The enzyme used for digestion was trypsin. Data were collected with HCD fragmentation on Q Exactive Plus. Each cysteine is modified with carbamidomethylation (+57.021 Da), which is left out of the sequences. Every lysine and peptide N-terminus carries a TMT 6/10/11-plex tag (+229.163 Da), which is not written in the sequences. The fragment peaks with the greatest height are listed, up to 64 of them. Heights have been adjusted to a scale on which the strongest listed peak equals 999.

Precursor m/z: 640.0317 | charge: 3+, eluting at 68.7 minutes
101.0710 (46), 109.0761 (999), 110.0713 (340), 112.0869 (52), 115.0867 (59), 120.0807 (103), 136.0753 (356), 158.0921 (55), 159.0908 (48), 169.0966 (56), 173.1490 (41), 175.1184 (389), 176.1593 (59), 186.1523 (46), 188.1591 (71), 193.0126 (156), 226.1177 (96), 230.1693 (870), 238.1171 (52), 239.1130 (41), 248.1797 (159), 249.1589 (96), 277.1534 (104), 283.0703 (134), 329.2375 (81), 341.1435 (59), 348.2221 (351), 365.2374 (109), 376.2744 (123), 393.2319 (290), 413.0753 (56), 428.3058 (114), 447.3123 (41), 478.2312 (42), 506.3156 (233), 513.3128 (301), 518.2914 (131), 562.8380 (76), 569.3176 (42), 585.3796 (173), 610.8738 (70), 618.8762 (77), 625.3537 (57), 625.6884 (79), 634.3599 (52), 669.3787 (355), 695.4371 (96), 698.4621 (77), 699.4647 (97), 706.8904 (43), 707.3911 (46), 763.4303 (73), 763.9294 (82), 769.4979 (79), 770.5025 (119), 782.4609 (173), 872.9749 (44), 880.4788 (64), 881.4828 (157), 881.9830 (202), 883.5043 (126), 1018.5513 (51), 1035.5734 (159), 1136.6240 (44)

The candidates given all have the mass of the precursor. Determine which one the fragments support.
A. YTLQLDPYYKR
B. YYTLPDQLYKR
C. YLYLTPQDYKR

C, that is, YLYLTPQDYKR. Matched b and y ions per candidate: 5 for A, 5 for B and 14 for C.

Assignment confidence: 99%
Peak labels:
230.1693  whole tag
175.1184  y1
136.0753  imm(Y)
669.3787  b3
348.2221  y3^2
393.2319  b1
506.3156  b2
782.4609  b4
1035.5734  y6
518.2914  y6^2
883.5043  b5
365.2374  a1
695.4371  y3
763.9294  y10^2 13C
763.4303  y10^2
341.1435  internal-PQD
625.3537  y8^2
158.0921  y1-17
634.3599  precursor-17^3
112.0869  imm(R-17)
1018.5513  y6-17
707.3911  y9^2 13C
101.0710  imm(Q)
1136.6240  y7
706.8904  y9^2